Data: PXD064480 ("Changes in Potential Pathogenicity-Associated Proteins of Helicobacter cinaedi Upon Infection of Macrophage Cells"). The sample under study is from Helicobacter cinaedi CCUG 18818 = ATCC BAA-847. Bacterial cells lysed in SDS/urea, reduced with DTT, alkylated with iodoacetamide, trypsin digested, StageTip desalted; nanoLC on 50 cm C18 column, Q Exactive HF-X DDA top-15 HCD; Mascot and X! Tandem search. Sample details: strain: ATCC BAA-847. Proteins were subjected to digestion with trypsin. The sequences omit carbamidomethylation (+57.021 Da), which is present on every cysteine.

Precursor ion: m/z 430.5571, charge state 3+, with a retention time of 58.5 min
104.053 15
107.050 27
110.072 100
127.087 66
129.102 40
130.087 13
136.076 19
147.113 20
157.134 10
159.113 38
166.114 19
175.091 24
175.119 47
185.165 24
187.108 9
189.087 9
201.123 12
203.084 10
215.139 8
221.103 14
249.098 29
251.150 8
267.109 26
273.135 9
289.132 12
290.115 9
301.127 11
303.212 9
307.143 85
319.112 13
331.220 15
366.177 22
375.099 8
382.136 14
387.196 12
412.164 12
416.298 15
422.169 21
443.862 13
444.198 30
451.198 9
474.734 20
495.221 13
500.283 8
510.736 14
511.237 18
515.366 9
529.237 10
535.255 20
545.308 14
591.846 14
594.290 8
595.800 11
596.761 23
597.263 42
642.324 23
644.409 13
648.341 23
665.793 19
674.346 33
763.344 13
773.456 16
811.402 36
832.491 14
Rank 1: IVEHYLLDCK
Confidence: very high
PTMs: only the fixed ones; Formula: C58H92N14O17S; Backbone bonds with an ion: 7 of 9; Precursor neutral mass: 1288.649 Da
Fragment matches:
110.072  imm. H
307.143  y2
129.102  y1-H2O
811.402  y6
185.165  a2
642.324  b5
648.341  y5
366.177  internal VEH
422.169  y3
147.113  y1
535.255  y4
474.734  y7++
136.076  imm. Y
130.087  y1-NH3
289.132  y2-H2O
529.237  internal VEHY
290.115  y2-NH3